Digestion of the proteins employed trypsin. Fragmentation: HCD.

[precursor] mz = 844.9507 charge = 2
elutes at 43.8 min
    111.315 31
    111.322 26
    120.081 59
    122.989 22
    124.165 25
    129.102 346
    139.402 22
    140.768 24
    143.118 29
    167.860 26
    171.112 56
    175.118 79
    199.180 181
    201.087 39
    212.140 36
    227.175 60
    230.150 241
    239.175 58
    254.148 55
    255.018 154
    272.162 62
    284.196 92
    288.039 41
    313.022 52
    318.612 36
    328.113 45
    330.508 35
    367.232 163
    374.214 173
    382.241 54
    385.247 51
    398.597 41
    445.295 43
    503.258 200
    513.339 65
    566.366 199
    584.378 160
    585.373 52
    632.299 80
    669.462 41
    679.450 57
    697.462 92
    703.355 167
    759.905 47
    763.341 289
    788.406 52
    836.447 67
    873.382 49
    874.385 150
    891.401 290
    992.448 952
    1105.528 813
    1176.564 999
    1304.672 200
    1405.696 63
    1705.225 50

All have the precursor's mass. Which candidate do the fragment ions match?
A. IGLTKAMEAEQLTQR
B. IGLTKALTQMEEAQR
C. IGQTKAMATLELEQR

Option B: IGLTKALTQMEEAQR. Count of matched b and y ions: 13 for A, 20 for B and 4 for C.

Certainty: almost certain, 99%
Interpreted peaks: [(143.118, "a2"), (171.112, "b2"), (175.118, "y1"), (201.087, "int EA"), (212.140, "int TK-H2O"), (230.150, "int TK"), (254.148, "int GLT-H2O"), (272.162, "int GLT"), (284.196, "b3"), (367.232, "b4-H2O"), (374.214, "y3"), (385.247, "b4"), (503.258, "y4"), (513.339, "b5"), (566.366, "b6-H2O"), (584.378, "b6"), (632.299, "y5"), (669.462, "a7"), (679.450, "b7-H2O"), (697.462, "b7"), (703.355, "y12++"), (759.905, "y13++"), (763.341, "y6"), (788.406, "y14++"), (836.447, "prec-NH3++"), (873.382, "y7-H2O"), (874.385, "y7-NH3"), (891.401, "y7"), (992.448, "y8"), (1105.528, "y9"), (1176.564, "y10"), (1304.672, "y11"), (1405.696, "y12")]